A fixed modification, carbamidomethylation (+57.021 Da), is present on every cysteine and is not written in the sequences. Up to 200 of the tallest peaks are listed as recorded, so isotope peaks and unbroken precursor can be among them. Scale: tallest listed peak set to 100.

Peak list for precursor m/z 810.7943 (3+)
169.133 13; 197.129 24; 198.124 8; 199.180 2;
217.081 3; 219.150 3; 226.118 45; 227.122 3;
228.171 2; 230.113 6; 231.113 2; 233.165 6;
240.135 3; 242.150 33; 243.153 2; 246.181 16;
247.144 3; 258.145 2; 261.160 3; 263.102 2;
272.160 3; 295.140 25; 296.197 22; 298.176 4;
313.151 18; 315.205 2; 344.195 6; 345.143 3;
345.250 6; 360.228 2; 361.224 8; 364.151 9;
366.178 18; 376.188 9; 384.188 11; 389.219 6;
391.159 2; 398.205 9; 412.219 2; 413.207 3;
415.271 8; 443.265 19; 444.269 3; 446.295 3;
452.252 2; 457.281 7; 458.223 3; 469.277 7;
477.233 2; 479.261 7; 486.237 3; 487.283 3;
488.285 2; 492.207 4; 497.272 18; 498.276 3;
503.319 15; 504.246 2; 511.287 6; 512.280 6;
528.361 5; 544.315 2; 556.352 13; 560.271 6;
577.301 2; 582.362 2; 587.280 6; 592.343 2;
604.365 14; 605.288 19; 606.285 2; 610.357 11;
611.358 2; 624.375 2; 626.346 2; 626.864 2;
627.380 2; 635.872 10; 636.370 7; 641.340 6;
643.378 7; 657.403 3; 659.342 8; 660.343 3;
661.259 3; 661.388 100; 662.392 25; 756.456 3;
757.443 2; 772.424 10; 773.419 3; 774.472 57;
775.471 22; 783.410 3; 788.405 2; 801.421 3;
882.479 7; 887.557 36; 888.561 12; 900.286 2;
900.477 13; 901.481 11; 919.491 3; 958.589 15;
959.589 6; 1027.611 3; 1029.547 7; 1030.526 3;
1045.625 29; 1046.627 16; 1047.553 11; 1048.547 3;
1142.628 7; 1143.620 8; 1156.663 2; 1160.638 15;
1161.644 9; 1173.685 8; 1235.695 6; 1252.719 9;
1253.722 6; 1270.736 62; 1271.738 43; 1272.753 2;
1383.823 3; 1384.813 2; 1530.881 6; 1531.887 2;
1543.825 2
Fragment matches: 246.181 y2, 345.250 y3, 446.295 y4, 503.319 y5, 604.365 y6, 661.388 y7, 774.472 y8, 887.557 y9, 958.589 y10, 1045.625 y11, 1173.685 y12, 1270.736 y13, 635.872 y13²⁺, 1383.823 y14, 1530.881 y15, 242.150 b3, 389.219 b4, 504.246 b5, 605.288 b6, 801.421 b8, 900.477 b9, 1047.553 b10, 1160.638 b11, 1543.825 b15, 228.171 y2-H2O, 643.378 y7-H2O, 756.456 y8-H2O, 757.443 y8-NH3, 1027.611 y11-H2O, 1156.663 y12-NH3, 1252.719 y13-H2O, 626.864 y13-H2O²⁺, 486.237 b5-H2O, 587.280 b6-H2O, 783.410 b8-H2O, 882.479 b9-H2O, 1029.547 b10-H2O, 1142.628 b11-H2O, 361.224 a4, 577.301 a6, 773.419 a8, 169.133 int PV-CO, 197.129 int PV, 198.124 int PQ-CO, 217.081 int DT, 219.150 int VF-CO, 226.118 int PQ, 233.165 int LF-CO, 240.135 int GTV-H2O, 247.144 int VF, 258.145 int GTV, 261.160 int LF, 263.102 int FD, 272.160 int SAI, 295.140 int PQS-H2O, 296.197 int PVV, 298.176 int TPV, 313.151 int PQS, 360.228 int VFL, 364.151 int FDT, 376.188 int LFD, 384.188 int PQSA, 443.265 int PVVF, 457.281 int VFLP, 477.233 int LFDT, 497.272 int PQSAI, 556.352 int PVVFL, 610.357 int PQSAIL, 227.122 int PQ 13C, 243.153 b3 13C, 444.269 int PVVF 13C, 498.276 int PQSAI 13C, 611.358 int PQSAIL 13C, 636.370 y13²⁺ 13C, 662.392 y7 13C, 775.471 y8 13C, 888.561 y9 13C, 901.481 b9 13C, 959.589 y10 13C, 1046.627 y11 13C, 1161.644 b11 13C, 1253.722 y13-H2O 13C, 1271.738 y13 13C, 1272.753 y13 13C2, 1531.887 y15 13C
Potential peptides:
1. GALFDTPVVFLPQSAILGTGTVVK (confidence 0.99)
Modified residues: none | Intensity explained: 84% | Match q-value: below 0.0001

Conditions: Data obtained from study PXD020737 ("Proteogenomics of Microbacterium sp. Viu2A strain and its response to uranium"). Organism: Microbacterium sp. Proteolysis: trypsin. Mass spectrometer: Q Exactive HF.